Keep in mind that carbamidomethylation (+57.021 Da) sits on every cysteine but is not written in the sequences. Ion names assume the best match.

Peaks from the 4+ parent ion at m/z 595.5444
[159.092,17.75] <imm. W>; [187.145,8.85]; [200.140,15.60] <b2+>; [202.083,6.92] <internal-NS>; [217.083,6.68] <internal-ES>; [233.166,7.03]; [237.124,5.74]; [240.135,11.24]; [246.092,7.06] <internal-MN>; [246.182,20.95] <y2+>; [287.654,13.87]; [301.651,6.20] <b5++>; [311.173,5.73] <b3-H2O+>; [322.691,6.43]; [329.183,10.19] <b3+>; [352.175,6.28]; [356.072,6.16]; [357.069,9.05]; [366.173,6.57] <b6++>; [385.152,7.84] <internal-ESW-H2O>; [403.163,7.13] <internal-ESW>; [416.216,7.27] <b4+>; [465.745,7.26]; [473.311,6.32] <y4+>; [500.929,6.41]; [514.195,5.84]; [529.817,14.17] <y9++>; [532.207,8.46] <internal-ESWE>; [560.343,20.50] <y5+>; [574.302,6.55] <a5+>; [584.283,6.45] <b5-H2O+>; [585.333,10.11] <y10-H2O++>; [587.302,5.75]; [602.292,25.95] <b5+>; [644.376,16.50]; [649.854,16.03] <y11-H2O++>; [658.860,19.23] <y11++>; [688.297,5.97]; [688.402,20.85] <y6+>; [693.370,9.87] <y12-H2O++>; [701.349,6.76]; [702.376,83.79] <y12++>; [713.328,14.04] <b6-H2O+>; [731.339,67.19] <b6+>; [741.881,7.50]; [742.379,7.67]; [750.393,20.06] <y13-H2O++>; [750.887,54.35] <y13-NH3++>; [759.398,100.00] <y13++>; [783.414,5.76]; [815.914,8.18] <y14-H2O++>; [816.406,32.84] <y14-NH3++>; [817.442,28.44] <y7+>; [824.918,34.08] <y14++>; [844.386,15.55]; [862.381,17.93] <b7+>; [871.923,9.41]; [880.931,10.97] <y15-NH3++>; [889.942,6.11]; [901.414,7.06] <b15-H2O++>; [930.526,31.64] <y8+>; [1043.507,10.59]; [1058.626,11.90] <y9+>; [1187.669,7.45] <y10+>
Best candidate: AKESWEMNSEEKLEQSNIVK - 99%
Modifications: none; Calculated monoisotopic mass: 2378.1424 Da; Intensity explained: 81%; Backbone bonds with an ion: 16 of 19; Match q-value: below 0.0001; Order taken from the database: A1-K2, N17-I18, V19-K20

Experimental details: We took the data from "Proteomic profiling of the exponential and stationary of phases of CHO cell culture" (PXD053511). Sample source (organism): Cricetulus griseus. Cells treated briefly with cycloheximide, pelleted, RIPA lysis with sonication, semi-automated SP3 tryptic digestion; nano-LC C18 (50 cm PepMap) 140 min gradient, Orbitrap Eclipse positive-mode DDA with HCD, Orbitrap MS2. Sample details: strain: CHO-K1GS (non-antibody producing); material: cell pellet; medium: CD FortiCHO with 4 mM L-glutamine; treatment: cycloheximide before harvest; dose: 100 µg/ml for 5 min; time: 96 h (exponential phase). Proteolytic enzyme: trypsin. Mass spectrometer: Orbitrap Eclipse. Fragmentation method: HCD.